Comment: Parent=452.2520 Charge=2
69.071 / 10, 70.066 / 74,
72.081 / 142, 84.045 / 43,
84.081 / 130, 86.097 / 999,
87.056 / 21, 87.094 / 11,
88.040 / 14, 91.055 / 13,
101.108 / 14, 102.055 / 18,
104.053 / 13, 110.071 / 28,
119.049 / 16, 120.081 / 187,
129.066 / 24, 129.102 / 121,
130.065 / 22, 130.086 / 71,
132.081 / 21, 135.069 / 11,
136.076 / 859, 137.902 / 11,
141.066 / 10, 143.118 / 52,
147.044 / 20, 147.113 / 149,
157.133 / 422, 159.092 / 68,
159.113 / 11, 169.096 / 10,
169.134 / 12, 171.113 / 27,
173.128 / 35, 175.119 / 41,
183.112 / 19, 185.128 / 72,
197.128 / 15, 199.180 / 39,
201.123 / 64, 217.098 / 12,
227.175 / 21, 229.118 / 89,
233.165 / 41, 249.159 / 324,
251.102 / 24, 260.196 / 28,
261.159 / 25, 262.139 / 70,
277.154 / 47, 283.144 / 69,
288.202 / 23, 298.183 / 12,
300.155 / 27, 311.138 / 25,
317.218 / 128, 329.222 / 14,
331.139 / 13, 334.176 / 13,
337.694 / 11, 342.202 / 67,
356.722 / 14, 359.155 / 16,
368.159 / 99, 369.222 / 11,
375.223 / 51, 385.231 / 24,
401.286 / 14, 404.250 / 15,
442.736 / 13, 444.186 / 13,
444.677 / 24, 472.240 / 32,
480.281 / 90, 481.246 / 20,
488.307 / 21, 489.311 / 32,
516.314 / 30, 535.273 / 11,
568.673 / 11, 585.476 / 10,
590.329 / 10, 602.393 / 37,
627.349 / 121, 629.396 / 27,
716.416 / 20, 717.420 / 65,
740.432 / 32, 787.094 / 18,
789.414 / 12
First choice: YLFYGLK (high, 99%)
Formula: C47H66N8O10; Calculated monoisotopic mass: 902.4902 Da; Precursor error: -0.8 ppm; Explained intensity: 62%; Cleavages seen: 6 of 6; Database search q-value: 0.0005; Taxon: Dicentrarchus labrax; Stretches of unproven order: none
Interpreted peaks: 84.081 Imm-K-NH3; 86.097 Imm-L/I; 101.108 Imm-K; 120.081 Imm-F; 129.102 y1-H2O; 130.086 y1-NH3; 136.076 Imm-Y; 143.118 GL-CO internal; 147.113 y1; 171.113 GL internal; 233.165 LF-CO internal; 249.159 a2; 260.196 y2; 261.159 LF internal; 277.154 b2; 283.144 FY-CO internal; 311.138 FY internal; 317.218 y3; 334.176 YGL internal; 368.159 FYG internal; 480.281 y4; 481.246 LFYG internal; 627.349 y5; 740.432 y6

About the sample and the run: The biological source of the sample is Dicentrarchus labrax. Experimental condition: material: liver; time: 85 days of feeding. Digestion of the proteins employed trypsin. Which instrument? Q Exactive.